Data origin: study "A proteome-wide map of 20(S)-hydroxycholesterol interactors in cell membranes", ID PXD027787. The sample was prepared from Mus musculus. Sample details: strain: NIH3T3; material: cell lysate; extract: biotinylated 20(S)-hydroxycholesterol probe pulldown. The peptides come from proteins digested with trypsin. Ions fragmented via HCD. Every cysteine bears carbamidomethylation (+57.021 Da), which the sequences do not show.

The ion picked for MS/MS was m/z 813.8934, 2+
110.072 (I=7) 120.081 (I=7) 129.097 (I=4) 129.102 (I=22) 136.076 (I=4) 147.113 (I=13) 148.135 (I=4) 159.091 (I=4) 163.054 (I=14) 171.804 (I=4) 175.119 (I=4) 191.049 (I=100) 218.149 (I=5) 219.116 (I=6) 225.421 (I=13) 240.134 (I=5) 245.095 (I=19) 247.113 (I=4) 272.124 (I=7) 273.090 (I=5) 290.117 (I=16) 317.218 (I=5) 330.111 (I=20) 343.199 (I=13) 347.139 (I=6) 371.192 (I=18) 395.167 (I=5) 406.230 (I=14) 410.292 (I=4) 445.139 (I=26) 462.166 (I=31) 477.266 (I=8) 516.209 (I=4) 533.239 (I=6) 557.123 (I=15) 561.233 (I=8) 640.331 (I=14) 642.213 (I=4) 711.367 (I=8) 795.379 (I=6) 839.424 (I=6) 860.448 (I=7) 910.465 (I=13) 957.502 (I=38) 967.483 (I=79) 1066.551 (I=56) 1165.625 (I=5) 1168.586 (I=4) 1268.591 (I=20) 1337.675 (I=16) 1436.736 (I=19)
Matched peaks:
- 147.113: y1
- 218.149: y2
- 406.230: y4
- 477.266: y5
- 640.331: y6
- 711.367: y7
- 839.424: y8
- 910.465: y9
- 967.483: y10
- 1066.551: y11
- 1165.625: y12
- 1337.675: y14
- 1436.736: y15
- 191.049: b1
- 290.117: b2
- 347.139: b3
- 462.166: b4
- 561.233: b5
- 129.102: y1-H2O
- 163.054: a1
- 533.239: a5
- 272.124: int(VGD)
- 371.192: int(VGDV)
- 136.076: imm(Y)
Leading candidate: [+43.0058]-M[+15.9949]VGDVVGAQAYASTAK
Confidence in the match: fairly confident
Chemical formula: C68H111N19O25S | Error: +0.2 ppm | Share of listed intensity explained: 65% | Cleavages seen: 14 of 15 | From protein: Interferon-induced transmembrane protein 2 (Ifitm2, Q99J93) | Residues: 88-103 | Organism: Mus musculus | Precursor neutral mass: 1625.772 Da